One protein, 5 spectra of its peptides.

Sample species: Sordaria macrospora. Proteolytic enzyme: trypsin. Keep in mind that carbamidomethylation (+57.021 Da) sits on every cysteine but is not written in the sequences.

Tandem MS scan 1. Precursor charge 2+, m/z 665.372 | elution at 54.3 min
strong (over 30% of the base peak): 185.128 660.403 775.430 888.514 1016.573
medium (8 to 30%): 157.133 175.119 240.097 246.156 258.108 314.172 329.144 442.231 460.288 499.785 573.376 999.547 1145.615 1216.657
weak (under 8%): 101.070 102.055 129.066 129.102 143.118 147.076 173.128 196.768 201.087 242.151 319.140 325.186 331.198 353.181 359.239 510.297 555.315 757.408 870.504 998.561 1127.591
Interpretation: LAEQLDSITLAR
Posterior probability: 99%
Interpreted peaks:
* 775.430 = y7
* 888.514 = y8
* 660.403 = y6
* 1016.573 = y9
* 185.128 = b2
* 460.288 = y4
* 157.133 = a2
* 1145.615 = y10
* 240.097 = EQ-H2O internal
* 258.108 = EQ internal
* 999.547 = y9-NH3
* 573.376 = y5
* 442.231 = b4
* 329.144 = AEQ internal
* 314.172 = b3
* 175.119 = y1
* 499.785 = y9-H2O++
* 1216.657 = y11
* 246.156 = y2
* 201.087 = AE internal
* 359.239 = y3
* 101.070 = Imm-Q
* 102.055 = Imm-E
* 242.151 = QL internal
* 870.504 = y8-H2O
* 555.315 = b5
* 998.561 = y9-H2O

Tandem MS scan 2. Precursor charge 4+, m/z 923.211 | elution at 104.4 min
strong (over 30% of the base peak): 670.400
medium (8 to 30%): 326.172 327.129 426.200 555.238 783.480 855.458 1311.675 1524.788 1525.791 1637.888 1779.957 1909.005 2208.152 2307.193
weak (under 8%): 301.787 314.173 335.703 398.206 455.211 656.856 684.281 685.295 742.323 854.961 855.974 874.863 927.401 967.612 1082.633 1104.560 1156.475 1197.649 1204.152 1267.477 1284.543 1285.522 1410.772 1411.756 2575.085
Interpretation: DNPVEEGETNAQVVDALEAALNVNDDALIPQAAKR
Posterior probability: 99%
Interpreted peaks:
* 670.400 = y6
* 1909.005 = y18
* 2307.193 = y22
* 1311.675 = y12
* 2208.152 = y21
* 783.480 = y7
* 426.200 = b4
* 1779.957 = y17
* 1637.888 = y15
* 555.238 = b5
* 326.172 = PVE internal
* 327.129 = b3
* 1524.788 = y14
* 684.281 = b6
* 967.612 = y9
* 1082.633 = y10
* 1156.475 = b11
* 1410.772 = y13
* 854.961 = y16++
* 335.703 = y6++
* 1197.649 = y11
* 1284.543 = b12
* 455.211 = PVEE internal

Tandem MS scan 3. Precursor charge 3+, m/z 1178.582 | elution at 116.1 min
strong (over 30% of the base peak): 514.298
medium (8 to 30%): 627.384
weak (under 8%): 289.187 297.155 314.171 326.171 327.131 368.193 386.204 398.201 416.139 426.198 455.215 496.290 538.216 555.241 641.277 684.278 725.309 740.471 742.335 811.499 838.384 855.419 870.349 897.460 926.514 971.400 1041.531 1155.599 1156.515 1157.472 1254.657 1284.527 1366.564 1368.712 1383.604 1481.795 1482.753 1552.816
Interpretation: DNPVEEGETNAQVVDALEAALNVNDDALIPQAAK
Posterior probability: 99%
Interpreted peaks:
* 514.298 = y5
* 627.384 = y6
* 1155.599 = y11
* 289.187 = y3
* 368.193 = PQAA internal
* 1368.712 = y13
* 297.155 = PQA internal
* 1383.604 = b13
* 1254.657 = y12
* 684.278 = b6
* 870.349 = b8
* 1284.527 = b12
* 555.241 = b5
* 326.171 = PVE internal
* 426.198 = b4
* 327.131 = b3
* 455.215 = PVEE internal
* 1552.816 = y15
* 1481.795 = y14
* 971.400 = b9
* 398.201 = a4
* 740.471 = y7
* 538.216 = b5-NH3
* 416.139 = NDDA internal
* 314.171 = VVD internal
* 1366.564 = b13-NH3
* 811.499 = y8
* 926.514 = y9
* 641.277 = PVEEGE internal

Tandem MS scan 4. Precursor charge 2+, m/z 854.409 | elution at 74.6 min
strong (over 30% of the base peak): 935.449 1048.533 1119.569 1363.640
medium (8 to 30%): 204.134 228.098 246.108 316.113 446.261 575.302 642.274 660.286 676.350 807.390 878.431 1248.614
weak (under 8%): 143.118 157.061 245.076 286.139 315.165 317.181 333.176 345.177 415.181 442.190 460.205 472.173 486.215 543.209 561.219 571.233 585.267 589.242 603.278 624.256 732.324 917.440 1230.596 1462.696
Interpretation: SSAVDEAIGAMTELEGK
Posterior probability: 99%
Interpreted peaks:
* 935.449 = y9
* 1048.533 = y10
* 1363.640 = y13
* 1119.569 = y11
* 228.098 = b3-H2O
* 246.108 = b3
* 807.390 = y7
* 878.431 = y8
* 1248.614 = y12
* 660.286 = b7
* 676.350 = y6
* 204.134 = y2
* 446.261 = y4
* 316.113 = DEA internal
* 642.274 = b7-H2O
* 575.302 = y5
* 317.181 = a4
* 333.176 = y3
* 345.177 = b4
* 157.061 = b2-H2O
* 315.165 = y3-H2O
* 571.233 = b6-H2O
* 415.181 = AVDE internal
* 460.205 = b5
* 442.190 = b5-H2O
* 1462.696 = y14
* 245.076 = DE internal
* 286.139 = AVD internal
* 589.242 = b6
* 1230.596 = y12-H2O
* 917.440 = y9-H2O

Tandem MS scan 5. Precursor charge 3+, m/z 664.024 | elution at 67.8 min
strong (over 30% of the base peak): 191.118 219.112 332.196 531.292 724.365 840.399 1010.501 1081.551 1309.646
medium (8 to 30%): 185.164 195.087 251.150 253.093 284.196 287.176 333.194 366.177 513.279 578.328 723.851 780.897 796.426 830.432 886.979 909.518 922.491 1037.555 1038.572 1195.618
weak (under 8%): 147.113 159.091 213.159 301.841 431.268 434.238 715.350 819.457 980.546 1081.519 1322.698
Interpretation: FALVLHDLAGLDGHPTWK
Posterior probability: 99%
Interpreted peaks:
* 531.292 = y4
* 219.112 = b2
* 191.118 = a2
* 840.399 = y7
* 332.196 = b3
* 1081.551 = y10
* 1309.646 = y12
* 1010.501 = y9
* 366.177 = LHD internal
* 333.194 = y2
* 796.426 = b7
* 251.150 = LH internal
* 253.093 = HD internal
* 723.851 = y13++
* 284.196 = ALV internal
* 513.279 = y4-H2O
* 922.491 = b17++
* 185.164 = LV-CO internal
* 909.518 = b8
* 195.087 = GH internal
* 1322.698 = b13
* 213.159 = LV internal
* 431.268 = b4
* 147.113 = y1
* 159.091 = Imm-W
* 434.238 = y3
* 715.350 = y13-NH3++
* 980.546 = b9

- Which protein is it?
  Uncharacterized protein (SMACR_04104, A0A8S8ZM14).

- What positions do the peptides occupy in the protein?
  DNPVEEGETNAQVVDALEAALNVNDDALIPQAAK (146-179), DNPVEEGETNAQVVDALEAALNVNDDALIPQAAKR (146-180), LAEQLDSITLAR (181-192), FALVLHDLAGLDGHPTWK (230-247), SSAVDEAIGAMTELEGK (395-411).

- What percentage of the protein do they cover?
  They cover 82 of 412 residues (20%).